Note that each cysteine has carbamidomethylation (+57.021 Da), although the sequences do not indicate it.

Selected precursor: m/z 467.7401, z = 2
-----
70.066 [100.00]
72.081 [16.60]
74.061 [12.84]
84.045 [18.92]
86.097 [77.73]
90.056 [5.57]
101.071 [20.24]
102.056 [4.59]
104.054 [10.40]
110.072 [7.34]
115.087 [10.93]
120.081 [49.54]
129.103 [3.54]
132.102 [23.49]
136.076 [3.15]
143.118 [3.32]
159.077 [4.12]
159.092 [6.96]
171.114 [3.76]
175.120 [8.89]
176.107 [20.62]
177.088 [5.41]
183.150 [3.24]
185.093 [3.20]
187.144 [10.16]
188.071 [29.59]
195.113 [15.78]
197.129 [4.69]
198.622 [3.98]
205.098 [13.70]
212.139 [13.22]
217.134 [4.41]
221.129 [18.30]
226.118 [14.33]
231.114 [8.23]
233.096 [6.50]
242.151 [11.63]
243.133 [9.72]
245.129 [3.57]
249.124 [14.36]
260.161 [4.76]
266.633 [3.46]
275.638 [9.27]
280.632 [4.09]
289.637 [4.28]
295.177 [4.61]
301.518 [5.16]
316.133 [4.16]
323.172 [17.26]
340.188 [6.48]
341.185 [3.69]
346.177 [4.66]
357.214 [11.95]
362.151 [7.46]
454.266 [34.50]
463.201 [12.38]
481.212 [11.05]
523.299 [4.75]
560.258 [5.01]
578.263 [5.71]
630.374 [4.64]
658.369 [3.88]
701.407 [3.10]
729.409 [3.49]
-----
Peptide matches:
- FTMTPPQL - 99%
PTMs: none
Elemental formula: C43H67N9O12S
Calculated mass: 933.4630 Da
Precursor mass error: +2.8 ppm
Matched intensity: 67%
Backbone bonds with an ion: 5 of 7
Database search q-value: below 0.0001
Measured neutral mass: 933.466 Da
Residues the ladder does not order: F1-T2, M3-T4
Peak assignments:
132.10  y1
260.16  y2
357.21  y3
454.27  y4
249.12  b2
481.21  b4
578.26  b5
242.15  y2-H2O
243.13  y2-NH3
340.19  y3-NH3
231.11  b2-H2O
362.15  b3-H2O
463.20  b4-H2O
560.26  b5-H2O
221.13  a2
195.11  int. PP
226.12  int. PQ
233.10  int. TM
323.17  int. PPQ
70.07  Imm-P
74.06  Imm-T
84.05  Imm-Q-NH3
86.10  Imm-L/I
101.07  Imm-Q
104.05  Imm-M
120.08  Imm-F

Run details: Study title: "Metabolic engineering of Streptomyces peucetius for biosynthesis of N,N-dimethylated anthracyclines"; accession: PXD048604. Origin (species): Streptomyces peucetius subsp. caesius. Proteins were subjected to digestion with trypsin. The instrument was Q Exactive HF, and the fragmentation method was HCD.